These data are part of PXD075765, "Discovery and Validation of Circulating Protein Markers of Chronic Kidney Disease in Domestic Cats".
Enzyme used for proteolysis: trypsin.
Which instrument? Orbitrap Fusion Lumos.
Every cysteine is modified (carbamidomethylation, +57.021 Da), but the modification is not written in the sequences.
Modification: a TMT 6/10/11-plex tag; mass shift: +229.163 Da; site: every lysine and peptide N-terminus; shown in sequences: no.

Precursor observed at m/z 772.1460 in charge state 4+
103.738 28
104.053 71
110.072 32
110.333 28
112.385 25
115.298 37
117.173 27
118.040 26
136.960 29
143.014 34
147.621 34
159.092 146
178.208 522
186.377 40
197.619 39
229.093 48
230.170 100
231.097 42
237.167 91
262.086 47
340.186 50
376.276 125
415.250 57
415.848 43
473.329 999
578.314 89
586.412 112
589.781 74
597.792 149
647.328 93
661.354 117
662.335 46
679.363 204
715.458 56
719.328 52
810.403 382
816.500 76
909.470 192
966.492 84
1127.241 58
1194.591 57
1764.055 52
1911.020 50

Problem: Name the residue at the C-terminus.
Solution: Lysine (K).

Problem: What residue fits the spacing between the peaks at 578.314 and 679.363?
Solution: Gap: 101.049 | Match: threonine (T) | Residue mass: 101.048

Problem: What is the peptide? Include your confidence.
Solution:
  NAYTMVGNNVITCIDGMWTELPK 0.99

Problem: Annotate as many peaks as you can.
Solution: 104.05 is Imm-M | 159.09 is Imm-W | 229.09 is internal-NN | 230.17 is whole tag | 231.10 is internal-TE | 237.17 is y2++ | 262.09 is internal-TC | 340.19 is internal-ELP | 376.28 is y1 | 415.25 is b2 | 473.33 is y2 | 578.31 is b3 | 586.41 is y3 | 661.35 is b4-H2O | 662.34 is b4-NH3 | 679.36 is b4 | 715.46 is y4 | 810.40 is b5 | 816.50 is y5 | 909.47 is b6 | 966.49 is b7

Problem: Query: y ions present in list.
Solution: y1, y2, y3, y4 and y5.

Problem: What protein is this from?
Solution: Sushi domain-containing protein (CFHR5, A0ABI7W737), residues 299 to 321.

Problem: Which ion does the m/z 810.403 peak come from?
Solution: The peak at m/z 810.403 comes from b5, that is, the first 5 residues (NAYTM), charge 1+.